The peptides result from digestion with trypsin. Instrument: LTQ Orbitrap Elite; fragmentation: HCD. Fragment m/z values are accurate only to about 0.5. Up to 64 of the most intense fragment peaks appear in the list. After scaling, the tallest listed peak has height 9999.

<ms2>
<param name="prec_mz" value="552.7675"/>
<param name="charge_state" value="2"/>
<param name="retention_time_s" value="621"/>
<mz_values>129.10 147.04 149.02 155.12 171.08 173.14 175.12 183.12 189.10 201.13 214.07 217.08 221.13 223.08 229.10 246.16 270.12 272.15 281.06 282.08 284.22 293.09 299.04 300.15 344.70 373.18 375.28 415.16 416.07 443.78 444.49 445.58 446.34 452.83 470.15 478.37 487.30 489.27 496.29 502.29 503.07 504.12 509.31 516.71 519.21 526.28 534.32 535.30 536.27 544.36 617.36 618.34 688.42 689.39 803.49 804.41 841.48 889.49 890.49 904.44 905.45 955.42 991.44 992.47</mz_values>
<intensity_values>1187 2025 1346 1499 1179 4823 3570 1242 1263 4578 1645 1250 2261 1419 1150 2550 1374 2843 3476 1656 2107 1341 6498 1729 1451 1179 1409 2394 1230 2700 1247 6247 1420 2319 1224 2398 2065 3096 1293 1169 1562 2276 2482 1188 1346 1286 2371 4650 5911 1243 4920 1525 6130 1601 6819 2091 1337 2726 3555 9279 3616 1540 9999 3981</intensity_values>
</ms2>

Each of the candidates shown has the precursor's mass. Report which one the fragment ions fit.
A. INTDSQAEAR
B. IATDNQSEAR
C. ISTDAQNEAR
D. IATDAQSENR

Answer: C
b and y ions matched to peaks: 7 for A, 5 for B, 13 for C and 3 for D.

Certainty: 99%
Identified fragments: 173.14 (a2); 175.12 (y1); 183.12 (b2-H2O); 201.13 (b2); 246.16 (y2); 284.22 (b3-H2O); 344.70 (y6^2+); 375.28 (y3); 452.83 (y8^2+); 470.15 (b5-H2O); 489.27 (y4); 496.29 (y9^2+); 617.36 (y5); 618.34 (y5 M+1); 688.42 (y6); 689.39 (y6 M+1); 803.49 (y7); 804.41 (y7 M+1); 841.48 (b8-H2O); 904.44 (y8); 905.45 (y8 M+1); 991.44 (y9); 992.47 (y9 M+1)